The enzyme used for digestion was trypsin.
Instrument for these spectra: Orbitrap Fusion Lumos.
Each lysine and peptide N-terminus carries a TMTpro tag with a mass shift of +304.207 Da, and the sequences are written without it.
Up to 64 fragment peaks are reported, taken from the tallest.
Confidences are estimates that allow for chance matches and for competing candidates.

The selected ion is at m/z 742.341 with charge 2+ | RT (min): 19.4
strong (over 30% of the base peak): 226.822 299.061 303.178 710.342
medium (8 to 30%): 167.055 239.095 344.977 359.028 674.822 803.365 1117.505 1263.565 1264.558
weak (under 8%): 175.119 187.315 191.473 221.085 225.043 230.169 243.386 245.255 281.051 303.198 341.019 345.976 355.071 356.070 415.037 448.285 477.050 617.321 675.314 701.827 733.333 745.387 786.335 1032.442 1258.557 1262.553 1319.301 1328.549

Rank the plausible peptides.
M(+15.99)NDQGAEDQR
Est. probability: 99%
Alternatives: n/a

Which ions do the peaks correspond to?
710.34 = parent-CH4SO++ | 303.18 = y2+ | 1117.51 = b8-CH4SO+ | 803.37 = y7+ | 617.32 = b3-CH4SO+ | 1032.44 = y9+ | 786.34 = y7-NH3+ | 733.33 = parent-H2O++ | 175.12 = y1+

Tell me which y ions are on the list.
y1, y2, y7 and y9.

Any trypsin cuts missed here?
No, none.

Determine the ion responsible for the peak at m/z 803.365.
That's y7+ at m/z 803.365, in other words the last 7 residues (QGAEDQR), charge 1+.